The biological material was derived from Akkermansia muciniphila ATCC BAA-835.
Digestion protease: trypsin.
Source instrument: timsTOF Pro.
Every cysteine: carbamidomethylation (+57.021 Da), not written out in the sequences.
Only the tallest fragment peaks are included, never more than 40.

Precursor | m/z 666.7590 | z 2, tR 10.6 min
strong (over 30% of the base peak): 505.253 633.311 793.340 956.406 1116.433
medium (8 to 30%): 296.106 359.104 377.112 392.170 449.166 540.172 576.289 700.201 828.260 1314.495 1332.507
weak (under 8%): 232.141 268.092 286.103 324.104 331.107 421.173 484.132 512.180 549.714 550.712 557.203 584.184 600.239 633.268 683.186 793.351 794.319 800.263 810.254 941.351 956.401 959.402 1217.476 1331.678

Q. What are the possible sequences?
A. DTCYCGAICGR
Match probability: 99%
Close rivals: none

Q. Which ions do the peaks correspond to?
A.
232.14  y2
359.10  b3-H2O
377.11  b3
392.17  y3
484.13  internal CYC
505.25  y4
512.18  a4
540.17  b4
576.29  y5
600.24  y10-H2O++
633.31  y6
700.20  b5
793.34  y7
800.26  a7
810.25  b7-H2O
828.26  b7
941.35  b8
956.41  y8
1116.43  y9
1217.48  y10
1332.51  precursor

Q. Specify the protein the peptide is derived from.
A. Aldose 1-epimerase (Amuc_1309, B2URP8), residues 56 to 66.

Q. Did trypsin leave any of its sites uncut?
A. No.

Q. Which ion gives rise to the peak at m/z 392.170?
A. The annotation at m/z 392.170 is y3, which stands for the last 3 residues (CGR), charge 1+.

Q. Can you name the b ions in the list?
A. b3, b4, b5, b7 and b8.